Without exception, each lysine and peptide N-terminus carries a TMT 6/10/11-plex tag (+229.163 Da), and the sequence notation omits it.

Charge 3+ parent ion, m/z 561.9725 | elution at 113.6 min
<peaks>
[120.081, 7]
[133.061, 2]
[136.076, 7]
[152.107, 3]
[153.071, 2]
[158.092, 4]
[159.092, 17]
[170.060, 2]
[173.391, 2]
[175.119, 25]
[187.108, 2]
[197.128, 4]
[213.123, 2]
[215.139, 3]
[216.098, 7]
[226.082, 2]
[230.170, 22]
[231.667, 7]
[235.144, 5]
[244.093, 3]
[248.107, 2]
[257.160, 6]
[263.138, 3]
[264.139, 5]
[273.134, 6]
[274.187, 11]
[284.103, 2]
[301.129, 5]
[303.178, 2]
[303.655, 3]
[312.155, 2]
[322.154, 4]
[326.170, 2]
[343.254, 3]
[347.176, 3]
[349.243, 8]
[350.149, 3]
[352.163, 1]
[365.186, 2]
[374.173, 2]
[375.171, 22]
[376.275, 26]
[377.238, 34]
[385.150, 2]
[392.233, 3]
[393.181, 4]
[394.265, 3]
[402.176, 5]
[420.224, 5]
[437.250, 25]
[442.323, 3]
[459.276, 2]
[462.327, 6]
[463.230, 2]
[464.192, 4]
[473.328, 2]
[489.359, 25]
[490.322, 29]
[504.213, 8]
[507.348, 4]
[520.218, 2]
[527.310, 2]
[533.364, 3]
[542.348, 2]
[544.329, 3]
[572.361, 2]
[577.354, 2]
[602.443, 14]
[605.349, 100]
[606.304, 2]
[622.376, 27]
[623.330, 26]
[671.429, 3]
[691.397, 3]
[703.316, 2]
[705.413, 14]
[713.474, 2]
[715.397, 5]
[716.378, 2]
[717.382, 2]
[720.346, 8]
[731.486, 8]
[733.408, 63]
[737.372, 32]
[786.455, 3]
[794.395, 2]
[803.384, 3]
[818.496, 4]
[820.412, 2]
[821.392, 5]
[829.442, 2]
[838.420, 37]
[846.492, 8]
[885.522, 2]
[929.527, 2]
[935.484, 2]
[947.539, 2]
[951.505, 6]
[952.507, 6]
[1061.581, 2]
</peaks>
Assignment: FIDQLTNWYVR
Match probability: 99%
Chemical formula: C77[13C]4H119N18[15N]O20
Precursor error: -1.6 ppm
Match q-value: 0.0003
Source protein: Isoleucine--tRNA ligase, cytoplasmic (IleRS, Q8MSW0)
Precursor neutral mass: 1682.896 Da
Stretches of unproven order: none
Fragment annotation: 120.081 = imm(F), 136.076 = imm(Y), 158.092 = y1-NH3, 159.092 = imm(W), 175.119 = y1, 197.128 = int. LT-H2O, 215.139 = int. LT, 216.098 = int. TN, 230.170 = tag ion, 235.144 = int. YV-CO, 244.093 = int. DQ, 257.160 = y2-NH3, 263.138 = int. YV, 273.134 = int. NW-CO, 274.187 = y2, 301.129 = int. NW, 303.655 = y4-NH3^2, 322.154 = int. WY-CO, 349.243 = a1, 350.149 = int. WY, 377.238 = b1, 402.176 = int. TNW, 420.224 = y3-NH3, 437.250 = y3, 462.327 = a2, 464.192 = int. NWY, 490.322 = b2, 577.354 = a3, 605.349 = b3, 606.304 = y4-NH3, 623.330 = y4, 705.413 = a4, 715.397 = b4-H2O, 716.378 = b4-NH3, 720.346 = y5-NH3, 733.408 = b4, 737.372 = y5, 818.496 = a5, 820.412 = y6-H2O, 821.392 = y6-NH3, 838.420 = y6, 846.492 = b5, 929.527 = b6-H2O, 947.539 = b6, 951.505 = y7, 952.507 = y7 13C, 1061.581 = b7

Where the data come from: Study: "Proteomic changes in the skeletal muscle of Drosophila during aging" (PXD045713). Derived from Drosophila melanogaster. Recorded for this sample: run type: fraction series; strain: w1118; material: thorax (skeletal muscle), male; mixed conditions: age 1 week and 8 weeks; fraction: 14. Proteolysis: trypsin. Note that the data were acquired on Orbitrap Fusion with HCD fragmentation.